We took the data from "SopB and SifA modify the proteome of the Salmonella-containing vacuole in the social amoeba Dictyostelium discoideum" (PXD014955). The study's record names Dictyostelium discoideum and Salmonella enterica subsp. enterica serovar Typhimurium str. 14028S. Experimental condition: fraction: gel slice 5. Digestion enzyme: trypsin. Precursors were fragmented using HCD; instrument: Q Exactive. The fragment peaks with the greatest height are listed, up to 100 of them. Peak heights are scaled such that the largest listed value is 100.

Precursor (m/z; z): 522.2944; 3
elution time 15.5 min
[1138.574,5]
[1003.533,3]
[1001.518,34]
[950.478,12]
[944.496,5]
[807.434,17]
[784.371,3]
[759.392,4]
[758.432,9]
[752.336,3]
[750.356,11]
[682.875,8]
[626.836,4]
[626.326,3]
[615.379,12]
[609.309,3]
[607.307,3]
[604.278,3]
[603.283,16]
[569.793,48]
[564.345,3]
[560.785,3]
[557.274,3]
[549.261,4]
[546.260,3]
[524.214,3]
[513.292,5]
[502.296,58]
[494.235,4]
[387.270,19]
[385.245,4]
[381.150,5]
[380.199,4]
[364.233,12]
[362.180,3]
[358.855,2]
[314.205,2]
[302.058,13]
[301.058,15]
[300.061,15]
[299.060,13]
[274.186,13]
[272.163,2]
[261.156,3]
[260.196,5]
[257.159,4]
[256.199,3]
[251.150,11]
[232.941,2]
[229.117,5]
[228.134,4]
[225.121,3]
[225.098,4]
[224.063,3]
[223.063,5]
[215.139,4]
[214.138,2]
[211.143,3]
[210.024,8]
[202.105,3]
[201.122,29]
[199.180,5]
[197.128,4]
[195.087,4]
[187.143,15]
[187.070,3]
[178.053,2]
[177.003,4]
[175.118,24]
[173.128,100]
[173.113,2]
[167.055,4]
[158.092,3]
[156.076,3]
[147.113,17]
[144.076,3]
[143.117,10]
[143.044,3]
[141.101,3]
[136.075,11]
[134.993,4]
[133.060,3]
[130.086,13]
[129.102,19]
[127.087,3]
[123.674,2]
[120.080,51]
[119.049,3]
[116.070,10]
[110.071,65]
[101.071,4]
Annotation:
a2	173.128
H immonium	110.071
y4	502.296
y10 2+	569.793
y9	1001.518
b2	201.122
y1	175.118
y3	387.270
b8	807.434
y2	274.186
internal IIH	364.233
y5	615.379
b9	950.478
internal IH	251.150
y6	758.432
y12 2+	682.875
y10	1138.574
internal ID	229.117
y8	944.496
internal HGAD	381.150
internal HG	195.087
y2-NH3	257.159
y1-NH3	158.092
y10-H2O 2+	560.785
b5	564.345
internal AD	187.070
y11 2+	626.326
b3	314.205
ID: SLIIHGADE[Methyl]IDIVR
Est. probability: 0.90
PTMs: methylation on E9 | Chemical formula: C69H117N19O22 | Theoretical neutral mass: 1563.8621 Da | Share of listed intensity explained: 57% | Cleavages seen: 11 of 13 | Protein: Glutamate dehydrogenase, mitochondrial (gluD, Q54KB7) | Position in protein: 440-453 | Stretches of unproven order: S1-L2, A7-D8